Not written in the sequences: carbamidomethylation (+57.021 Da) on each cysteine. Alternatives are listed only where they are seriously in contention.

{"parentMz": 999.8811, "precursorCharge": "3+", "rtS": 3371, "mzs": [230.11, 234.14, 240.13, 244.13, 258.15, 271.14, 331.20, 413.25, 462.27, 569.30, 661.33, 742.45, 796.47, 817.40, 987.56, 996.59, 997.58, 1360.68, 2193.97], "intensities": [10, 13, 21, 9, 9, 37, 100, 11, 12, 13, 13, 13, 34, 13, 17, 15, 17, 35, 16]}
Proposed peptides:
1) AAQLGQKVTVVEKATLGGVCLNVGCIPSK 0.90
Calculated monoisotopic mass: 2996.6151 Da
Error: +2.1 ppm
Explained intensity: 71%
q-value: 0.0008
Observed mass: 2996.621 Da
Stretches of unproven order: A1-Q3, L4-Q6, K7-V8, T9-V10, V11-L16, G17-V23, G24-I26, S28-K29
Fragment assignments:
ion	m/z
y3	331.20
b3	271.14
y13	1360.68
b8	796.47
internal EK-H2O	240.13
b10	996.59
y6	661.33
y2	234.14
b6	569.30
internal EK	258.15

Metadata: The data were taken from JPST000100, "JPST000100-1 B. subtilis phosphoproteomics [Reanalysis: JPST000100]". Biological source: Bacillus subtilis. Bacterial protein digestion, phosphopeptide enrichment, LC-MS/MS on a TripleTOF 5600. Sample details: extract: phosphopeptide enrichment. The sample was digested using trypsin. Acquisition was done on TripleTOF 5600.